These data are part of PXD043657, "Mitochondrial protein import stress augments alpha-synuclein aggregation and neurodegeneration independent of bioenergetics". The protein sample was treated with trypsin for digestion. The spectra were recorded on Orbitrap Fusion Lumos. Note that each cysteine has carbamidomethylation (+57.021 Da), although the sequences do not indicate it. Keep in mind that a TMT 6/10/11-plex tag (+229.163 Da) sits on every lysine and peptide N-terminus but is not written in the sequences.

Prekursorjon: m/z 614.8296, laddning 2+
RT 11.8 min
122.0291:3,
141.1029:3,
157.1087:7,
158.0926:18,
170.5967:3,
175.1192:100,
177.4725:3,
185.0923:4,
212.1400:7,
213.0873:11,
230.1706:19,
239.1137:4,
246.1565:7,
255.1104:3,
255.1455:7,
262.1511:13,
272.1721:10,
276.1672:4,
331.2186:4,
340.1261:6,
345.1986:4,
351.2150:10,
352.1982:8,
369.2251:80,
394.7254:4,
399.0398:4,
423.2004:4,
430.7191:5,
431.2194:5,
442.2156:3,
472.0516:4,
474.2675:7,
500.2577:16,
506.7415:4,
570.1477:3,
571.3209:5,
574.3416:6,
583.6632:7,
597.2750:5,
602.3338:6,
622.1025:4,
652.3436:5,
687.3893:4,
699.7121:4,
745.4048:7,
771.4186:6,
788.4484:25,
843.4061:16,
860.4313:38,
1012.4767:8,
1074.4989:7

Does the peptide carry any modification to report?
No, none to report.

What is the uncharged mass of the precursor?
It comes to 1227.645 Da, via (m/z − 1.00728) × 2.

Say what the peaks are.
175.1192 y1 | 369.2251 y3 | 860.4313 b5 | 230.1706 cleaved tag | 158.0926 y1-NH3 | 843.4061 b5-NH3 | 213.0873 int. DP | 351.2150 y3-H2O | 272.1721 y2 | 352.1982 y3-NH3 | 745.4048 b4 | 255.1455 y2-NH3 | 157.1087 y1-H2O | 431.2194 b5++ isotope | 430.7191 b5++ | 185.0923 int. DP-CO | 331.2186 b1

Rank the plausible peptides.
{"TEERDPPR": 0.98}